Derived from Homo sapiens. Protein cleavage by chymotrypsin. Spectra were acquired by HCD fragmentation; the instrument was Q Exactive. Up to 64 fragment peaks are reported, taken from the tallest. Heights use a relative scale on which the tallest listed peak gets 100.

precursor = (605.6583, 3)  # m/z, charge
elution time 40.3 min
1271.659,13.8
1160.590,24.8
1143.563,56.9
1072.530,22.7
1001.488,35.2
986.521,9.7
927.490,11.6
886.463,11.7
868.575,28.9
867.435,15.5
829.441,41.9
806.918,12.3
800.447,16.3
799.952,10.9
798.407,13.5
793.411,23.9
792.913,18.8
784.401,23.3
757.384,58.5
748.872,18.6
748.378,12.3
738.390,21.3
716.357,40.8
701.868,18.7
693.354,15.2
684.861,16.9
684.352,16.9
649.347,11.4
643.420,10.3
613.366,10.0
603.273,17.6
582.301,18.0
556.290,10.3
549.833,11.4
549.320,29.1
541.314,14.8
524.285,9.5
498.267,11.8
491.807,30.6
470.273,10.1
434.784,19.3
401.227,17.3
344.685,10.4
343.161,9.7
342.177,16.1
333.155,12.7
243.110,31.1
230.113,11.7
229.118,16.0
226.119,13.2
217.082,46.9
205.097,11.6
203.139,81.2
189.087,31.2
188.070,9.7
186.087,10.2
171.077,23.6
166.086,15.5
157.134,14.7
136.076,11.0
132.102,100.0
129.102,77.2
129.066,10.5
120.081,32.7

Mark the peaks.
- 132.102: y1 +L
- 203.139: y2 +A
- 986.521: y10
- 799.952: y15^2
- 217.082: b2 +TD
- 603.273: b5 +TER
- 716.357: b6 +L
- 829.441: b7 +I
- 886.463: b8 +G
- 1001.488: b9 +D
- 1072.530: b10 +A
- 1143.563: b11 +A
- 1271.659: b12 +K
- 693.354: b13^2 +N
- 757.384: b14^2 +Q
- 806.918: b15^2 +V
- 684.352: b13-H2O^2
- 748.378: b14-H2O^2
- 748.872: b14-NH3^2
- 798.407: b15-NH3^2
- 189.087: a2
- 243.110: NQ internal
- 342.177: NQV internal
- 470.273: KNQV internal
- 800.447: y15^2 13C

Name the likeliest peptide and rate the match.
TDTERLIGDAAKNQVAL
Reliability: almost certain

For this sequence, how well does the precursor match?
The calculated m/z comes out at 605.6584, for an error of -0.2 ppm.

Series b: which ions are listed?
b2, b5, b6, b7, b8, b9, b10, b11, b12, b13, b14 and b15.